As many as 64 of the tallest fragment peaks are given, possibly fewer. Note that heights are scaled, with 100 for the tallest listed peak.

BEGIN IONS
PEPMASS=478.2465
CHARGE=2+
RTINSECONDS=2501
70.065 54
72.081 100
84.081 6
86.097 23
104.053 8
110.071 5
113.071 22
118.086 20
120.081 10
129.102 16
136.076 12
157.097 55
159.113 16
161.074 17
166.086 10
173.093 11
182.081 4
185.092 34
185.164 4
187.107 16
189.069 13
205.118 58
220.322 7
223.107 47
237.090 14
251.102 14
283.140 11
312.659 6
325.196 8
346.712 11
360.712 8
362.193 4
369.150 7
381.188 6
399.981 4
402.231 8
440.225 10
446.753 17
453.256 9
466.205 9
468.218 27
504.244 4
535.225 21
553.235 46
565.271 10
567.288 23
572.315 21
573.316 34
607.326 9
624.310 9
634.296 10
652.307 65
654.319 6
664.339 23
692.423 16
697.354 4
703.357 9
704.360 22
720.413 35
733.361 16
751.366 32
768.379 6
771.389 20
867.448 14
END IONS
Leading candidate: SPSGSHVVSV, probability 98%
Elemental formula: C40H66N12O15; Theoretical neutral mass: 954.4771 Da; Precursor error: +1.5 ppm; Explained intensity: 48%; Cleavages seen: 5 of 9; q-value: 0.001; Protein's organism: Homo sapiens
Fragment ions:
70.07  imm P
72.08  imm V
110.07  imm H
118.09  y1
157.10  a2
185.09  b2
187.11  y2-H2O
205.12  y2
369.15  int(SGSH)
381.19  int(GSHV)
466.21  int(PSGSH)
535.23  b6-H2O
553.24  b6
565.27  int(PSGSHV)
624.31  a7
634.30  b7-H2O
652.31  b7
733.36  b8-H2O
751.37  b8

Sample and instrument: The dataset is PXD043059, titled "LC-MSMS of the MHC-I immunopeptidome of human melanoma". Sample source (organism): Homo sapiens. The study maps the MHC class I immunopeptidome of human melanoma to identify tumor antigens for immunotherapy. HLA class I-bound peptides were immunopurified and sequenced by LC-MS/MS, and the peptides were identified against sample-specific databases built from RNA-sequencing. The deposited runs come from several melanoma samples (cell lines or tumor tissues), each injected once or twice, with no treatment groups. Sample conditions: extract: MHC class I immunoprecipitated peptides. No enzymatic digestion preceded the measurement of these peptides. Recorded on orbitrap.